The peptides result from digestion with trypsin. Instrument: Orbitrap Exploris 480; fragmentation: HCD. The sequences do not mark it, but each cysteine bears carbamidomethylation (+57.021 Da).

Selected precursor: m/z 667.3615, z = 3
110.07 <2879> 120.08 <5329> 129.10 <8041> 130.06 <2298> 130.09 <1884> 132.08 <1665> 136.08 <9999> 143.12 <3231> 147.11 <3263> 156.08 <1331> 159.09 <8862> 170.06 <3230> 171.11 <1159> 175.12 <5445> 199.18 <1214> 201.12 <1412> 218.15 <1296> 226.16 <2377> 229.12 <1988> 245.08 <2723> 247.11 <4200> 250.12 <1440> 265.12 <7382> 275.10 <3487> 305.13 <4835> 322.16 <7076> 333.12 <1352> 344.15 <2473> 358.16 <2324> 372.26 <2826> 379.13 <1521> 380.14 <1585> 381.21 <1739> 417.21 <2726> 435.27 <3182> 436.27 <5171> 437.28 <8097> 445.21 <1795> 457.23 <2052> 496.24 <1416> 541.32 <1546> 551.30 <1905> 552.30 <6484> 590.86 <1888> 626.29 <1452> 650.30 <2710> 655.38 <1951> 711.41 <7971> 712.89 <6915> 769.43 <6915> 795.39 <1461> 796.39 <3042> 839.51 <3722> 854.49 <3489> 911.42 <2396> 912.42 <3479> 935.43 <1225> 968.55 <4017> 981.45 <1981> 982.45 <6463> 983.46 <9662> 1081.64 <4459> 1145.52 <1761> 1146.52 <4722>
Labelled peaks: y1 (147.11) | y3 (372.26) | y6 (711.41) | y7 (839.51) | y8 (968.55) | y9 (1081.64) | y9++ (541.32) | y10++ (590.86) | y11++ (655.38) | y12++ (712.89) | y13++ (769.43) | y15++ (854.49) | y1-H2O (129.10) | y1-NH3 (130.09) | b2-H2O (275.10) | b4-H2O (445.21) | a2 (265.12) | internal DEV (344.15) | internal IDE (358.16) | internal IDEV (457.23) | Imm-Y (136.08)
Matches: {"EYGLIDEVLEKPNQPKK": 0.99}
Modified residues: none
Precursor mass error: +0.0 ppm
Explained intensity: 39%
Cleavages seen: 11 of 16
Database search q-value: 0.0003
Measured neutral mass: 1999.063 Da
Stretches of unproven order: E1-Y2, G3-L4, P12-Q14, P15-K16
Probably mixed in: WYADGLEDYAK (2+), giving y2 (218.15) | y3 (381.21) | y4 (496.24) | y7 (795.39) | y9 (981.45)